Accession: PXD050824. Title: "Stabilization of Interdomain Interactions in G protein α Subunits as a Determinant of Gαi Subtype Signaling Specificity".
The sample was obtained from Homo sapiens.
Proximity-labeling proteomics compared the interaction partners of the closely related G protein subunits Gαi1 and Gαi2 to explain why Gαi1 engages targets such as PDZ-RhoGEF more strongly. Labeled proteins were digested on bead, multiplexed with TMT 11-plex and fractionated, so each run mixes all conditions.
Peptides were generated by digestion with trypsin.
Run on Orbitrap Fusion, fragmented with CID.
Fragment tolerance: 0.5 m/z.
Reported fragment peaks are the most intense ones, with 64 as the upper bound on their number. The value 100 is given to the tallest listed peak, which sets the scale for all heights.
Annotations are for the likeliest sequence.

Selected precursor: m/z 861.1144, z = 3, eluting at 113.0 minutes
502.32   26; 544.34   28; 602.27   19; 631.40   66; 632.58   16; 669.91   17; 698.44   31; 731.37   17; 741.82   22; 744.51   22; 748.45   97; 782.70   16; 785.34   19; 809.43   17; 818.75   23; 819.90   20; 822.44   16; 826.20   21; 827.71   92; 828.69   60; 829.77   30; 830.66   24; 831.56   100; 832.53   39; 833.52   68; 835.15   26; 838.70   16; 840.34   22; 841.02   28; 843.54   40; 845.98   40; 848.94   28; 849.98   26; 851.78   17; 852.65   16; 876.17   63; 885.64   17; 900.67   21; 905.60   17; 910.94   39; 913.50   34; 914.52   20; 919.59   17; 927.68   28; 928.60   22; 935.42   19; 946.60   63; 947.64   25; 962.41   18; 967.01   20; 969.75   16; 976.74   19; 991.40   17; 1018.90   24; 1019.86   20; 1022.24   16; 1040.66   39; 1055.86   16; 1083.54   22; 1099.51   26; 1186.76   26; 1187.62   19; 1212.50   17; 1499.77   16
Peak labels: 631.40 y4, 744.51 y5 +L, 831.56 y6 +S, 946.60 y7 +N[Deamidated], 1083.54 y8 +H, 669.91 y11^2 +PAS, 698.44 y12^2 +G, 835.15 y14^2 +WS, 1040.66 y17^2 +PWQ, 502.32 b3 +[TMT6plex]-SNA, 785.34 b5 +PW, 913.50 b6 +Q, 1099.51 b7 +W, 1186.76 b8 +S, 818.75 b13^2, 876.17 b14^2 +N[Deamidated], 919.59 b15^2 +S, 809.43 b13-H2O^2, 967.01 b16-H2O^2, 632.58 y4 iso1, 832.53 y6 iso1, 914.52 b6 iso1, 947.64 y7 iso1, 1187.62 b8 iso1
ID: [TMT6plex]-SNAPWQWSGPASHN[Deamidated]SLPASK[TMT6plex]
Reliability: 98%
Close rivals: none
Mods: a TMT 6/10/11-plex tag on the N-terminus, deamidation on N14 and a TMT 6/10/11-plex tag on K20
Formula: C110[13C]8H175N29[15N]2O34
Calculated mass: 2580.3127 Da
Mass error: +3.4 ppm
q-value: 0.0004
Residues whose order the peaks leave open: S1-A3, P4-W5, P10-S12, P17-K20